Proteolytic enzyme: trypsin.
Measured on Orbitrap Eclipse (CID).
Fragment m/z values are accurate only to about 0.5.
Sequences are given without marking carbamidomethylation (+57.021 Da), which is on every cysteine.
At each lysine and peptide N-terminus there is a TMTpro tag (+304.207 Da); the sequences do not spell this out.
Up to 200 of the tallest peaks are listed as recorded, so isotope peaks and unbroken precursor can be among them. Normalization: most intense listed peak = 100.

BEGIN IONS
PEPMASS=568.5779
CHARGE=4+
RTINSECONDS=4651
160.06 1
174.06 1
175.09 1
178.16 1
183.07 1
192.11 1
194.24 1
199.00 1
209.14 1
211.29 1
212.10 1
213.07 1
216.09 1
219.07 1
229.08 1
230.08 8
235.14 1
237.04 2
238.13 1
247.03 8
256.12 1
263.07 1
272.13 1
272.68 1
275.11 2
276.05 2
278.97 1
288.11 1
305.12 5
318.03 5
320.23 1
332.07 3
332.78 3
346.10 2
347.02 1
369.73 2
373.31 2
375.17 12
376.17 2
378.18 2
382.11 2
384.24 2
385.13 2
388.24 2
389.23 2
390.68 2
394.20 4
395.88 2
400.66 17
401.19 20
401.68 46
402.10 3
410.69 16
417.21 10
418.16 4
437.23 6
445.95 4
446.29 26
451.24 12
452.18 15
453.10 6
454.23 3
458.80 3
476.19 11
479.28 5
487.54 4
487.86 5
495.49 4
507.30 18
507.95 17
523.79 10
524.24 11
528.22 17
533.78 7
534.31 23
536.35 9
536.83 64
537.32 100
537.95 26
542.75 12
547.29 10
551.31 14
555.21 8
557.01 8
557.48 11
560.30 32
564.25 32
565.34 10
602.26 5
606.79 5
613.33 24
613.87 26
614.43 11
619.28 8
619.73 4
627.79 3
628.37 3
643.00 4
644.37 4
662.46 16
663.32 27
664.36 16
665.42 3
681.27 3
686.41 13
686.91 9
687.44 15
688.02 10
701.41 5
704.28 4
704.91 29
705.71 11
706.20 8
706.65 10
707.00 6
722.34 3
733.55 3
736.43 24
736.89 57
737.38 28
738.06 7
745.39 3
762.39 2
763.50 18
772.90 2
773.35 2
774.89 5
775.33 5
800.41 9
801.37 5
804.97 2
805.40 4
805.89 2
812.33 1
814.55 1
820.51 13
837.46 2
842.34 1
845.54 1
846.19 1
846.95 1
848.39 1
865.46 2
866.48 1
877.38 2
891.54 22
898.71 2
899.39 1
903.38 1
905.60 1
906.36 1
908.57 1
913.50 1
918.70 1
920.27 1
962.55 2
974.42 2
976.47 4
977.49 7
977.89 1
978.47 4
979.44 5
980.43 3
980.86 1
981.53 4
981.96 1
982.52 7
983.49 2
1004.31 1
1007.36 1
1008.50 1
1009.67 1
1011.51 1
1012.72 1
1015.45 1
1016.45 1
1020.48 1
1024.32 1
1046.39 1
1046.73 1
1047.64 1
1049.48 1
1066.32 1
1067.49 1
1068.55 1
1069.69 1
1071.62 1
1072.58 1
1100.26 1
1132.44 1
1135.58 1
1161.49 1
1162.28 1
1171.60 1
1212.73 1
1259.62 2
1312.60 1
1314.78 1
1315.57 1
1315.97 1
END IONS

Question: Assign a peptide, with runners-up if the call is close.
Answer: YIKPDFVHVFANGR, near certain, 99%

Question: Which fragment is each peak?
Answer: 346.10 is y3; 401.19 is y7++; 417.21 is y4; 418.16 is y4 M+1; 507.30 is b3++; 524.24 is y9++; 537.32 is b8+++; 547.29 is y5-NH3; 564.25 is y5; 565.34 is y5 M+1; 613.33 is b5++ or b10-H2O+++; 663.32 is y6; 686.91 is b6++; 736.89 is b7++; 800.41 is y7; 801.37 is y7 M+1; 804.97 is b8++

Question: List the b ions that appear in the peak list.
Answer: b3, b6, b7 and b8.

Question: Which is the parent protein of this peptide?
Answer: Iron-sulfur cluster assembly ATPase protein SufC (KY5_1843c, A0A291Q538), residues 213 to 226; number of other genes with the same peptide: 1.

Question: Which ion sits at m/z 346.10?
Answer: The identity of the m/z 346.10 peak is y3: the last 3 residues (NGR), charge 1+.